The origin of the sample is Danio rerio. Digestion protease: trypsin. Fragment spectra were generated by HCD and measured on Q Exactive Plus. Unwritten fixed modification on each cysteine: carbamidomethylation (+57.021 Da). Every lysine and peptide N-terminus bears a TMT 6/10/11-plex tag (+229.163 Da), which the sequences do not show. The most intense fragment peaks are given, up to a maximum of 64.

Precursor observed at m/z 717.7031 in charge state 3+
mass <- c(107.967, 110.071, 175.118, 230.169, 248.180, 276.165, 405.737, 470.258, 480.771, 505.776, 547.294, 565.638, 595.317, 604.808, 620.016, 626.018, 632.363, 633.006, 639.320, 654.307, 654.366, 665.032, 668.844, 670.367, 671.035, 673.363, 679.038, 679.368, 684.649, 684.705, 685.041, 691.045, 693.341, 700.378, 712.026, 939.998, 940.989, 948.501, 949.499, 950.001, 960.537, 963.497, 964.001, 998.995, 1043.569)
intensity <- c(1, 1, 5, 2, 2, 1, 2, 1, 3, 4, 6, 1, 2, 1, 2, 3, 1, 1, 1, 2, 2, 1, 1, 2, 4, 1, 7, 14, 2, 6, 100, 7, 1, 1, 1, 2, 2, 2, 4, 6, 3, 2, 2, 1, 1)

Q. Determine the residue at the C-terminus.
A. Arginine, symbol R.

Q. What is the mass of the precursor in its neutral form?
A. Mass (neutral) 2150.087 Da, computed as (m/z − 1.00728) × 3.

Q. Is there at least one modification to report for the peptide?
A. Affirmative: phosphorylation on T5.

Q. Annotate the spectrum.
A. {"175.118": "y1 +R", "654.366": "y6", "405.737": "y7^2 +R", "470.258": "y8^2 +E", "505.776": "y9^2 +A", "960.537": "b4", "480.771": "b4^2", "547.294": "y10-H3PO4^2", "604.808": "y11-H3PO4^2", "1043.569": "b5-H3PO4", "700.378": "b8-H3PO4^2", "939.998": "b13-H3PO4^2", "685.041": "parent-H3PO4^3", "712.026": "parent-NH3^3", "110.071": "Imm-H", "230.169": "whole tag"}

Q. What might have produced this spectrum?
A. EKEDT(+79.97)AERHTVAAR
Reliability: 99%
Also possible: none close

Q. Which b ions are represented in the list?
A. b4.

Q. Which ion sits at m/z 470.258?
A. The ion observed at m/z 470.258 is y8^2. It represents the last 8 residues (ERHTVAAR), charge 2+.

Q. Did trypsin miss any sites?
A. Cleavage was missed after K2 and R8, for a total of 2.

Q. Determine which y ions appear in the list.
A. y1, y6, y7, y8 and y9.